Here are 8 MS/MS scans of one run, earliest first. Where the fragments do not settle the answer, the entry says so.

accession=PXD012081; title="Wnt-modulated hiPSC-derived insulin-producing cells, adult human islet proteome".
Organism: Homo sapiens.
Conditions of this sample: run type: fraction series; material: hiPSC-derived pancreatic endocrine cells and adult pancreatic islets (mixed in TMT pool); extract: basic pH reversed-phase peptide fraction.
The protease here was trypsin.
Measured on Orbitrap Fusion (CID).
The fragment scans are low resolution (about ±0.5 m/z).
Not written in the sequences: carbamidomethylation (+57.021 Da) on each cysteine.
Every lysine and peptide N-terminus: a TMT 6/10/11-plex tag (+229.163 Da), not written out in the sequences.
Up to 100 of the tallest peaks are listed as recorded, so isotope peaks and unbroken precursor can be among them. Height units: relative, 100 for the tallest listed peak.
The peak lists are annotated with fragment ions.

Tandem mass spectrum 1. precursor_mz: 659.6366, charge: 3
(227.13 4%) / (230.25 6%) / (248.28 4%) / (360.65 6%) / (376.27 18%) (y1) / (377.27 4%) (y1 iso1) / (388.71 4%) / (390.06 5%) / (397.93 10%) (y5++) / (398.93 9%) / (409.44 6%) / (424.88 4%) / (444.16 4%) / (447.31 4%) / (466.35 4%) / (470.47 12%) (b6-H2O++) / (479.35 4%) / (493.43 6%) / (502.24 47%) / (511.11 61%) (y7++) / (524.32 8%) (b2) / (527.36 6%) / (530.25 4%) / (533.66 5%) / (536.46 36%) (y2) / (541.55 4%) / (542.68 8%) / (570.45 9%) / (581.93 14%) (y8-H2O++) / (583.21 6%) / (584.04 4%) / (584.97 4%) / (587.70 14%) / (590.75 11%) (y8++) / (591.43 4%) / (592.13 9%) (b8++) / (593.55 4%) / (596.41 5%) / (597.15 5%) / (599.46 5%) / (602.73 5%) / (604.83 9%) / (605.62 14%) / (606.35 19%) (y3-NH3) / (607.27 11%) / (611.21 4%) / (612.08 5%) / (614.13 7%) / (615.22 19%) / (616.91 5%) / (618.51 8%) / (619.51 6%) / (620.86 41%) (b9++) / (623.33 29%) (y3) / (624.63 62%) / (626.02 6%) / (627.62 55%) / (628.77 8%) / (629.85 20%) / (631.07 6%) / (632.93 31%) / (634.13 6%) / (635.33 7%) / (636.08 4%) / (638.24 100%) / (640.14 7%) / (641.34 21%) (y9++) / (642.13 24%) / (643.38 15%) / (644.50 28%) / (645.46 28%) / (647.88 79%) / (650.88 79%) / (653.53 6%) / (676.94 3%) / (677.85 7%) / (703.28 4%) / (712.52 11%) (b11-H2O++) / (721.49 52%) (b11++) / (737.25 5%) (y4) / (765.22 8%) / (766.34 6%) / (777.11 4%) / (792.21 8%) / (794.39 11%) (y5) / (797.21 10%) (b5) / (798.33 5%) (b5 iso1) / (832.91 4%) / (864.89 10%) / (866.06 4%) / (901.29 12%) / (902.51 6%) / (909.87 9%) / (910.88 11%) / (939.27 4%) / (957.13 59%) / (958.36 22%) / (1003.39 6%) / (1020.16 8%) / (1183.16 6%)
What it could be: {"YMN[Deamidated]GTCPEGNSCK": "85%"}
Modified residues: deamidation on N3
Bond coverage: 9 of 12
Protein match: Zinc finger CCCH domain-containing protein 7A (ZC3H7A, Q8IWR0)
Residues whose order the peaks leave open: Y1-M2, N3-G4, P7-E8

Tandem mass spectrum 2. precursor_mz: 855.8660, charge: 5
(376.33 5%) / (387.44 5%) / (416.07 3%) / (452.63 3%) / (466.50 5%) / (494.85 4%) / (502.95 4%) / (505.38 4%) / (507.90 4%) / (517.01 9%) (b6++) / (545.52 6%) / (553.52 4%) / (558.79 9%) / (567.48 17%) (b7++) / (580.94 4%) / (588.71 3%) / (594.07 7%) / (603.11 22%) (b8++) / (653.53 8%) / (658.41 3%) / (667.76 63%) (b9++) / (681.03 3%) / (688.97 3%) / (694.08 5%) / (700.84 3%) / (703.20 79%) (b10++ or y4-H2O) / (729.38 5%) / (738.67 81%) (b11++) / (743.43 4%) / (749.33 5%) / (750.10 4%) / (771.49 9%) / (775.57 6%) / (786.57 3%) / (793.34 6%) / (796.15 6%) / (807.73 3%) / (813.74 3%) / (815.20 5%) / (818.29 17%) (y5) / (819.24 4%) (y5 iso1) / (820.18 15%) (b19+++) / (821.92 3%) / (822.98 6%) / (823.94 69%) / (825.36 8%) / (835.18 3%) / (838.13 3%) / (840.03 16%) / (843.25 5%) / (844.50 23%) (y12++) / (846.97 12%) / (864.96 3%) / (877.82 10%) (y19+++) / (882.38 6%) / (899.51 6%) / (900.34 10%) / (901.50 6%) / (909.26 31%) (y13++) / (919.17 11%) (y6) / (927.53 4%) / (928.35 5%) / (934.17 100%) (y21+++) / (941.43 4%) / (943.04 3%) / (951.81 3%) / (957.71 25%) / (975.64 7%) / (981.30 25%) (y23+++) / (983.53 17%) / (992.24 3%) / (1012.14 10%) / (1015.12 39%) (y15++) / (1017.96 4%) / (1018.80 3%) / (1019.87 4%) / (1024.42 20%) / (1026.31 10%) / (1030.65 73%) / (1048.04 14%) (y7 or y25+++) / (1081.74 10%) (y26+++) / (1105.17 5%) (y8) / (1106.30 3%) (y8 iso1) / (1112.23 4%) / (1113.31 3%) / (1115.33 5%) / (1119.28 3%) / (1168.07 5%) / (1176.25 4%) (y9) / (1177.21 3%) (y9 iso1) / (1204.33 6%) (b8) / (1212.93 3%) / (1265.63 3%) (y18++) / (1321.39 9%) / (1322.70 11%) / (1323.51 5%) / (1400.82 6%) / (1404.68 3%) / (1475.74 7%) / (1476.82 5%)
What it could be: {"KGEGTTTAEAAPATGSKPDEPGKAGETPSEEK via the M+1 peak": "99%"}
Modified residues: only the fixed ones
Bond coverage: 14 of 31
Protein match: Neuromodulin (GAP43, P17677)
Residues whose order the peaks leave open: K1-T6, P12-A13, G15-K17, P18-D19, P21-K23, G25-E26, P28-K32

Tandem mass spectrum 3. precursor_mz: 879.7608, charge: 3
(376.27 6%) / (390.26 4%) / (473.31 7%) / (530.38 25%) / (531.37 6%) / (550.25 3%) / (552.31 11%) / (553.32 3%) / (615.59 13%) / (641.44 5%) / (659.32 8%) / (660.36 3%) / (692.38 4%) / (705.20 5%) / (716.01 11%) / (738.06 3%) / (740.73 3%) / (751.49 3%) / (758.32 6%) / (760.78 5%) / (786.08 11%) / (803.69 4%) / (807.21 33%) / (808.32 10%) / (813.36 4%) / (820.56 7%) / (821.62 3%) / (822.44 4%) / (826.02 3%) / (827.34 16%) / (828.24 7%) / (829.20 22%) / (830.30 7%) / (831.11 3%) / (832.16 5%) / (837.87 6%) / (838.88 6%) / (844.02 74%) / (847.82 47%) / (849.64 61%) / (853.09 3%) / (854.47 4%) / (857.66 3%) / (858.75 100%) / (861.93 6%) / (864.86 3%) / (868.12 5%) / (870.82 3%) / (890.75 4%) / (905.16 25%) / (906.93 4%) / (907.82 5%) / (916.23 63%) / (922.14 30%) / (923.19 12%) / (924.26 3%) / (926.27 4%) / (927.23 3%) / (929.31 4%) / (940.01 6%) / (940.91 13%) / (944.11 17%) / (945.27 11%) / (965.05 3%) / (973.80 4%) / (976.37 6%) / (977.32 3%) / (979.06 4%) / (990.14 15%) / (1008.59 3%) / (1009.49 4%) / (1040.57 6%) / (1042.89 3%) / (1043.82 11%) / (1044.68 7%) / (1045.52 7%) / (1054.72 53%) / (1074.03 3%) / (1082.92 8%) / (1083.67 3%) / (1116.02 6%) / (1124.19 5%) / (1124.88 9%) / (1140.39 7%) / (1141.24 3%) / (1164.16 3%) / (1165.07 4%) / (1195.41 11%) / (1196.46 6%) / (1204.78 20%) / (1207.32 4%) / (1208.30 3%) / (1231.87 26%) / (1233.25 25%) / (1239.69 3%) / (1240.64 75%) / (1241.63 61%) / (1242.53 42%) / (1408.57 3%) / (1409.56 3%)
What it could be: unidentified

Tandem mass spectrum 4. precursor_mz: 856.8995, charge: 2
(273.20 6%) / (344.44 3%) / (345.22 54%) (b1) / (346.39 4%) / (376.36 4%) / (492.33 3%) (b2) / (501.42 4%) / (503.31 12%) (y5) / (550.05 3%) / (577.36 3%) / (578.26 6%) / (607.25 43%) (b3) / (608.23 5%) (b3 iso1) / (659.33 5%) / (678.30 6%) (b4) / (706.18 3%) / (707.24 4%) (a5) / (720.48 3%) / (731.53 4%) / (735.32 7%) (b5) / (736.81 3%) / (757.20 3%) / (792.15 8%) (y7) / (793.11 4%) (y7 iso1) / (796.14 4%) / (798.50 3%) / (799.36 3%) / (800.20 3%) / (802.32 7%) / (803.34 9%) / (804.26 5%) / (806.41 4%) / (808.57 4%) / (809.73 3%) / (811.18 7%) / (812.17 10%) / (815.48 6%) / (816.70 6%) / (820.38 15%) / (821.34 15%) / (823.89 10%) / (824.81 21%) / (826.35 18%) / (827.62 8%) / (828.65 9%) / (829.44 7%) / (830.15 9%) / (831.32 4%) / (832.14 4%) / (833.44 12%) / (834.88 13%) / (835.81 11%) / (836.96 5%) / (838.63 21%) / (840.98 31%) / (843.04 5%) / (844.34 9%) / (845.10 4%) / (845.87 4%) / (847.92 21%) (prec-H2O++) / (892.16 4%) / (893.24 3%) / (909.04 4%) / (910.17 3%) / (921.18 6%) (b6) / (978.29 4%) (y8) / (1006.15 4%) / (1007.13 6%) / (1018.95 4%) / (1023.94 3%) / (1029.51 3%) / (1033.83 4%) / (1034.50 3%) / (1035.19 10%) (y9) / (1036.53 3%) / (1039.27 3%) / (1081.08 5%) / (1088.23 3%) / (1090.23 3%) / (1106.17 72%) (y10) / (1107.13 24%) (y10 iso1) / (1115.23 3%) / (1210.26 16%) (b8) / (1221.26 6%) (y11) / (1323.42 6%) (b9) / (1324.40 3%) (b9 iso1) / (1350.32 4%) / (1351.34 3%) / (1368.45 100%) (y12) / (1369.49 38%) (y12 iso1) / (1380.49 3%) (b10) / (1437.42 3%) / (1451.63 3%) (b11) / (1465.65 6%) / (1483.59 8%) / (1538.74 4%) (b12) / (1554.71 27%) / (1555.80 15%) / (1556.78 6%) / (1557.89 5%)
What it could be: {"N[Deamidated]FDAGWCEIGASR": "99%"}
Modified residues: deamidation on N1
Bond coverage: 11 of 12
Protein match: Carboxypeptidase B (CPB1, P15086)
Residues whose order the peaks leave open: C7-E8

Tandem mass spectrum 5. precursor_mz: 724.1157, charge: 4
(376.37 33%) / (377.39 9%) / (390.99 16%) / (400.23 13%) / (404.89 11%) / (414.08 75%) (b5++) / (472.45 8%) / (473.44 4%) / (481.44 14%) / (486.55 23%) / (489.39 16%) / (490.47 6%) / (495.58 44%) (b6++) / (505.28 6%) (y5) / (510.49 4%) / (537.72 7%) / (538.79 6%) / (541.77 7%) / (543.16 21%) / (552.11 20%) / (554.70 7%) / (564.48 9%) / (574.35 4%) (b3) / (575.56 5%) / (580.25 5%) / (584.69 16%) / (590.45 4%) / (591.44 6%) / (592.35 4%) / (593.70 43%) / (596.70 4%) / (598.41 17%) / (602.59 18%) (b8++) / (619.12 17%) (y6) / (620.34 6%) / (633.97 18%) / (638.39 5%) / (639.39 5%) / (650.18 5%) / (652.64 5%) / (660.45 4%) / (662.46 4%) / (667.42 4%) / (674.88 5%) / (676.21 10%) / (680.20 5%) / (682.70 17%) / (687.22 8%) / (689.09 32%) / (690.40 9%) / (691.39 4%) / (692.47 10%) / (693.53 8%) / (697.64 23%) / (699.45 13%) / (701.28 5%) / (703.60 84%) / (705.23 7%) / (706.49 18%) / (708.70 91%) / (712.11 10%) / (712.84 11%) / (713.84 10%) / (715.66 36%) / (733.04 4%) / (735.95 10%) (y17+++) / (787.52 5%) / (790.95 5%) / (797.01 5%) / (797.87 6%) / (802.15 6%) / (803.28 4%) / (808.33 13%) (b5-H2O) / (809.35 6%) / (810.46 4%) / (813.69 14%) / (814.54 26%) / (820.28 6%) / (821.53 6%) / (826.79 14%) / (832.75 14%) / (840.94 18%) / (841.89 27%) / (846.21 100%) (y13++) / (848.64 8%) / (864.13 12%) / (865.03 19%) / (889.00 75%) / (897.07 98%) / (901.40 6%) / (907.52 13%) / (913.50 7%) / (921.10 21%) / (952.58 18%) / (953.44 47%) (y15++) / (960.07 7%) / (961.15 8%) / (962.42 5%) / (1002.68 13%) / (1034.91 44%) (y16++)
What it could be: {"ICAN[Deamidated]HYITPMM[Oxidation]ELKPNAGSDR": "50%", "ICAN[Deamidated]HYITPM[Oxidation]MELKPNAGSDR": "45%"}
Protein match: Ran-specific GTPase-activating protein (RANBP1, P43487)

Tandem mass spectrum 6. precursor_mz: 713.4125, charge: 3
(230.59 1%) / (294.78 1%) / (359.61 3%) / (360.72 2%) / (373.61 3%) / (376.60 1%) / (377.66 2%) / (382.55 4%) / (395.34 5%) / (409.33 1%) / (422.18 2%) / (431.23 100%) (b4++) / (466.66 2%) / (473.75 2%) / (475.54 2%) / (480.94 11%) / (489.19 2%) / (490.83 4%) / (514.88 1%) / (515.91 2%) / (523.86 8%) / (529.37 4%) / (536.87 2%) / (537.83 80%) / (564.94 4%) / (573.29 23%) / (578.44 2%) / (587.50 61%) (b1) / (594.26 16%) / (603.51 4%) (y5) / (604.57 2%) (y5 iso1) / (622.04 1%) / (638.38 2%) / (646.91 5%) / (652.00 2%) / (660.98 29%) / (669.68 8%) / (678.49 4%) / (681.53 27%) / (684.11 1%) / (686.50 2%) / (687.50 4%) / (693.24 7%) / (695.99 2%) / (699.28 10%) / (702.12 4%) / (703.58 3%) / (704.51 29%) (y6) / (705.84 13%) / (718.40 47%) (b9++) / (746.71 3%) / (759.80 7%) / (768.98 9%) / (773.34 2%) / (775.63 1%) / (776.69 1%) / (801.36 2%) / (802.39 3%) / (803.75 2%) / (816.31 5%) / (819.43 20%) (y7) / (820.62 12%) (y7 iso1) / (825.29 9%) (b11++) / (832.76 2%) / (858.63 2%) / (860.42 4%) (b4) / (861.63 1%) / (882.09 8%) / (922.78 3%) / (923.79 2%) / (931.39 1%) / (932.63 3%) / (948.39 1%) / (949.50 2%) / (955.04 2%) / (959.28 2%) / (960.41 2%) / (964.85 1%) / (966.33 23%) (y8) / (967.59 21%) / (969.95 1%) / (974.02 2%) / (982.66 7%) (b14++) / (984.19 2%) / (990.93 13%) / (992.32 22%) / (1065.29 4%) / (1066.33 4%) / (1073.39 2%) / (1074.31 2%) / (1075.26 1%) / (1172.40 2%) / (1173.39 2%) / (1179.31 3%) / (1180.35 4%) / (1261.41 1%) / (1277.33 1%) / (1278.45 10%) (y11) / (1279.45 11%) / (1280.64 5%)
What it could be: {"KGTDVNVFN[Deamidated]TILTTR": "98%"}
Modified residues: deamidation on N9
Bond coverage: 8 of 14
Protein match: Annexin A1 (ANXA1, P04083)
Residues whose order the peaks leave open: G2-D4, V5-V7, L12-T14

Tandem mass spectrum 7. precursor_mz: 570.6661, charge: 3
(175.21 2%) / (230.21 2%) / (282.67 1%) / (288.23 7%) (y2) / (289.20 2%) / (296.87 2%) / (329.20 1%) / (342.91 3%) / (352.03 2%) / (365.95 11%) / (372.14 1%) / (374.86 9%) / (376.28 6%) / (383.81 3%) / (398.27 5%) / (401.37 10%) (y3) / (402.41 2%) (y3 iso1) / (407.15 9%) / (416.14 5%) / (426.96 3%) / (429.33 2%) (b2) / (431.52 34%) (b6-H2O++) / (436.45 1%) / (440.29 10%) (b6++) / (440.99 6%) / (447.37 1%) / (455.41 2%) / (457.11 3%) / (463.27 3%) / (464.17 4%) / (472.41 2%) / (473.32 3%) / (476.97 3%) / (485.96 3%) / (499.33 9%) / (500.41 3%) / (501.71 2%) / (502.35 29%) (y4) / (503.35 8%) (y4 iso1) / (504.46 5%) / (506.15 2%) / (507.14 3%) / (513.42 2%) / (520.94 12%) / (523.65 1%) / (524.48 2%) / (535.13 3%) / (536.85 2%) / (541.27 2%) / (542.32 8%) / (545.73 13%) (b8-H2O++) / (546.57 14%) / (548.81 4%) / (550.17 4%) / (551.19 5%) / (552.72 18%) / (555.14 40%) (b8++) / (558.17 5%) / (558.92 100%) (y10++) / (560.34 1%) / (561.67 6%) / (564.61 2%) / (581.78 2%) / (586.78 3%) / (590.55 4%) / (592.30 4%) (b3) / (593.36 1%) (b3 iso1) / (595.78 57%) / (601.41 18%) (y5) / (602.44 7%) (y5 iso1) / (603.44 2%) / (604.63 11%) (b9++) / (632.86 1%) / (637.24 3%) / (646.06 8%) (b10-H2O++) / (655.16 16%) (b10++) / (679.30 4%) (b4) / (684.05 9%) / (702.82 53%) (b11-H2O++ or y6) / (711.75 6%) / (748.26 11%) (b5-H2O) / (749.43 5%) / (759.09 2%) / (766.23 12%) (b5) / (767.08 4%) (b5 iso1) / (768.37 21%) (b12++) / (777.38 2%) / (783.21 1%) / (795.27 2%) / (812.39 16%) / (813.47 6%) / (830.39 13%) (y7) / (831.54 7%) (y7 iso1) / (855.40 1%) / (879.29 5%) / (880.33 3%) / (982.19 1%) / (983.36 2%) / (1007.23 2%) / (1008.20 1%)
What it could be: {"QAYSSLQTVTLLR via the M+1 peak": "99%"}
Modified residues: only the fixed ones
Bond coverage: 10 of 12
Protein match: Atrial natriuretic peptide receptor 3 (NPR3, P17342)
Residues whose order the peaks leave open: Q1-A2, Q7-T8

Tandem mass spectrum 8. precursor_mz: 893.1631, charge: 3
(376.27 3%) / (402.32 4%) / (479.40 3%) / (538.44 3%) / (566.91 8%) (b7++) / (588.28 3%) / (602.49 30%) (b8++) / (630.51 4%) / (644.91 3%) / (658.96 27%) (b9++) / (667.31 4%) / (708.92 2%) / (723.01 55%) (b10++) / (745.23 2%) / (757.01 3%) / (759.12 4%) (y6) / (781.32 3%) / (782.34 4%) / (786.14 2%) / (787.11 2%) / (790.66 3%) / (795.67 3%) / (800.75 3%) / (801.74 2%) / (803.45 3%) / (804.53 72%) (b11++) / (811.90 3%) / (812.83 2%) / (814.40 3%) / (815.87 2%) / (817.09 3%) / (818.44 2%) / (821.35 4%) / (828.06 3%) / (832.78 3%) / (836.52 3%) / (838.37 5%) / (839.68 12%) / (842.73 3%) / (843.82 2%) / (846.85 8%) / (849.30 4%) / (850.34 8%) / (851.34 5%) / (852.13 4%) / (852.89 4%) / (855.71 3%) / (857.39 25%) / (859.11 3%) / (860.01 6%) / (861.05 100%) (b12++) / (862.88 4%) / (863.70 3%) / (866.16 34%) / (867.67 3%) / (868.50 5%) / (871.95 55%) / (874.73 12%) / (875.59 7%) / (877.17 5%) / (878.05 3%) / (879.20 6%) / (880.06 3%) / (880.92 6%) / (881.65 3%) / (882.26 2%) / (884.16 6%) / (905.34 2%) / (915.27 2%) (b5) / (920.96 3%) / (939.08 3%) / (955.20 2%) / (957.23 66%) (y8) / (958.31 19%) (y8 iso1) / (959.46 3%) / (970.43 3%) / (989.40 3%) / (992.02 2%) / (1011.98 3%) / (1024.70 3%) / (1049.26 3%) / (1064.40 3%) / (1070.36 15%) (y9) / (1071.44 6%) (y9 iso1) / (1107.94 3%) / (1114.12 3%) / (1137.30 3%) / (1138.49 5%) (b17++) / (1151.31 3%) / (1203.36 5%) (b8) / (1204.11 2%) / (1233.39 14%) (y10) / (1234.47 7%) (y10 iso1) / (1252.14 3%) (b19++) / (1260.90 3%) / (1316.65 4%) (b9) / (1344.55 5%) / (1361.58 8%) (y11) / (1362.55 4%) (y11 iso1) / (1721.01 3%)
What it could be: {"KVAASCGAIQYIPTELDQVR": "99%"}
Modified residues: only the fixed ones
Bond coverage: 10 of 19
Protein match: Eukaryotic translation initiation factor 3 subunit M (EIF3M, Q7L2H7)
Residues whose order the peaks leave open: K1-S5, C6-G7, P13-T14, E15-D17, Q18-V19